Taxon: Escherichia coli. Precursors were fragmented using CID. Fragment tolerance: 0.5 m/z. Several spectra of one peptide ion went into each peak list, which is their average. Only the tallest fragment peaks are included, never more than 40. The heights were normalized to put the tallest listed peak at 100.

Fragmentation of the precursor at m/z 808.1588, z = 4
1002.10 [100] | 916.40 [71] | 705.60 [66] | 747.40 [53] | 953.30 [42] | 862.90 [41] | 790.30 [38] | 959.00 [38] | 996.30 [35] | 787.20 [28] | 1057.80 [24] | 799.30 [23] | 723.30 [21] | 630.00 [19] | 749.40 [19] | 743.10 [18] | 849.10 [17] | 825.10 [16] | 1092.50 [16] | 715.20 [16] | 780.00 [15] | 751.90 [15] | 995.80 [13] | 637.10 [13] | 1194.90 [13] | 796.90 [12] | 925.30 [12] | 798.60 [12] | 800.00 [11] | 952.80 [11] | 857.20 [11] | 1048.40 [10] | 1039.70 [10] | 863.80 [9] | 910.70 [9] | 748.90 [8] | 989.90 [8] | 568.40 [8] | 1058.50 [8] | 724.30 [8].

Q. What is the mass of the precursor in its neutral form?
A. First m/z − 1.00728, then × 4: 3228.606 Da.

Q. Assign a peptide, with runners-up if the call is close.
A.
1) ILEQC[+57.0215]LNNMPEGPFKADHPLTTPPPKER, very strong

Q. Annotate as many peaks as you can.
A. 568.40 [y10++], 637.10 [y11++], 705.60 [y19+++], 723.30 [y6+], 724.30 [y6+ M+1], 787.20 [y21+++], 862.90 [y23+++], 916.40 [y16++ or y24+++], 925.30 [y8+], 959.00 [y25+++], 1002.10 [y26+++], 1048.40 [b18++ or y19-H2O++], 1057.80 [y19++]

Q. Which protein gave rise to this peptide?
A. NADH-quinone oxidoreductase subunit C/D (nuoC, P33599), residues 476 to 503.

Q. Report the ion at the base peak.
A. m/z 1002.10 represents y26+++, namely the last 26 residues (EQCLNNMPEGPFKADHPLTTPPPKER), charge 3+.